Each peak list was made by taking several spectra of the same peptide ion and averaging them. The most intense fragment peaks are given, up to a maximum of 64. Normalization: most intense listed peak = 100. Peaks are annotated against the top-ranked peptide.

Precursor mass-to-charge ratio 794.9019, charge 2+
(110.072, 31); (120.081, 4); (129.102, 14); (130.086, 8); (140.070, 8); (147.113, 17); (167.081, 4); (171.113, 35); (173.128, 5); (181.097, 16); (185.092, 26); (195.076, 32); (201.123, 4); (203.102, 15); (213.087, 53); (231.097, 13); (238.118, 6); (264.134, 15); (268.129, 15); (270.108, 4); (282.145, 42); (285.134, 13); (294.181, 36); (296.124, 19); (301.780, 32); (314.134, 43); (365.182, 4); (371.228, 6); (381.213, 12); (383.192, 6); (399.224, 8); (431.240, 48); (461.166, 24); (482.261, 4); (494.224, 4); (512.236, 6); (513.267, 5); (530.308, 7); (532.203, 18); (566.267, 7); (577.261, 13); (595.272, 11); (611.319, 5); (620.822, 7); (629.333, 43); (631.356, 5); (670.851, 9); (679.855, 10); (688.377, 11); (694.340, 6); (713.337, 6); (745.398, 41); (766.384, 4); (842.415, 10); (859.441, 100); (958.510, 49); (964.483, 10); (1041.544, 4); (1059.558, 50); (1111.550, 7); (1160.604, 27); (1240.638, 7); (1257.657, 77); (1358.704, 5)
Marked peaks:
mz,ion
110.072,Imm-H
120.081,Imm-F
129.102,y1-H2O+
130.086,y1-NH3+
147.113,y1+
173.128,internal TV-CO
201.123,internal TV
203.102,a2+
213.087,b2-H2O+
231.097,b2+
285.134,internal HF
294.181,y2+
314.134,b3-H2O+
399.224,internal PTTV
431.240,y3+
512.236,b5-H2O+
513.267,internal PTTVN
530.308,y4+
620.822,y12-NH3++
629.333,y12++
631.356,y5+
670.851,y13-H2O++
679.855,y13++
688.377,y6+
713.337,b14-NH3++
745.398,y7+
842.415,y8-NH3+
859.441,y8+
958.510,y9+
1041.544,y10-H2O+
1059.558,y10+
1160.604,y11+
1240.638,y12-NH3+
1257.657,y12+
1358.704,y13+
Possible sequences:
- ETTPTTVNGGTVHFK, probability 0.99
PTMs: none | Molecular formula: C69H109N19O24 | Theoretical neutral mass: 1587.7893 Da | Bonds covered: 13 of 14 | Residues the ladder does not order: E1-T2

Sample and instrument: Species sampled: Escherichia coli. The data were collected using HCD fragmentation.